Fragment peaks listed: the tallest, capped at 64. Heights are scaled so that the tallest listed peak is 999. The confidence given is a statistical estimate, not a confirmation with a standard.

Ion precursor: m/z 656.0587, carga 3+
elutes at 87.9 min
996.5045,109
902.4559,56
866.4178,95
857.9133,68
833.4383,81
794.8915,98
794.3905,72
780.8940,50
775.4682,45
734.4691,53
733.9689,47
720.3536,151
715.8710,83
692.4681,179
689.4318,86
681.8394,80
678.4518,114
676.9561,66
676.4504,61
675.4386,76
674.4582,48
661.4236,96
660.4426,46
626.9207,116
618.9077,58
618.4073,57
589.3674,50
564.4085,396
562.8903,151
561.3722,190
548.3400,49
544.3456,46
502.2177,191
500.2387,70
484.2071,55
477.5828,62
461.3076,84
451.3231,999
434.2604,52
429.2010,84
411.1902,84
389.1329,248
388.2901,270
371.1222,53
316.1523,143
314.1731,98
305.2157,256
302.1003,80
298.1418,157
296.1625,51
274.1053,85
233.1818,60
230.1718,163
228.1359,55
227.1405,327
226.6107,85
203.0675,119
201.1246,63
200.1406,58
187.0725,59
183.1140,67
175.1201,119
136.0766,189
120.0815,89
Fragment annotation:
ion	m/z
y1 +K[TMTpro]	451.3231
y2 +I	564.4085
y3 +Q	692.4681
y4^2 +K[TMTpro]	562.8903
y5^2 +Q	626.9207
y6^2 +V	676.4504
y7^2 +D	733.9689
b2 +[Acetyl]-AL	227.1405
b3 +S	314.1731
b4 +D	429.2010
b5 +A	500.2387
y3-18	674.4582
y3-17	675.4386
y5-17^2	618.4073
b3-18	296.1625
b4-18	411.1902
SDA internal	274.1053
LSD-18 internal	298.1418
DAD internal	302.1003
LSD internal	316.1523
SDAD internal	389.1329
VQK[TMTpro] internal	660.4426
QK[TMTpro]Q internal	689.4318
DVQK[TMTpro] internal	775.4682
cleaved tag	305.2157
y5-17^2 isotope	618.9077
y6^2 isotope	676.9561
y7^2 isotope	734.4691
Best match: [Acetyl]-ALSDADVQK[TMTpro]QIK[TMTpro] [0.99]
Modifications: acetylation on the N-terminus, a TMTpro tag on K9 and a TMTpro tag on K12 | Chemical formula: C74[13C]14H150N18[15N]4O27 | Monoisotopic mass: 1965.1392 Da | Precursor mass error: +7.7 ppm | Matched intensity: 55% | Bond coverage: 10 of 11 | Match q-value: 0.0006 | Residues the ladder does not order: A1-L2

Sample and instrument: Organism: Mus musculus. The proteins were cleaved with trypsin. Acquisition: HCD on Orbitrap Exploris 480.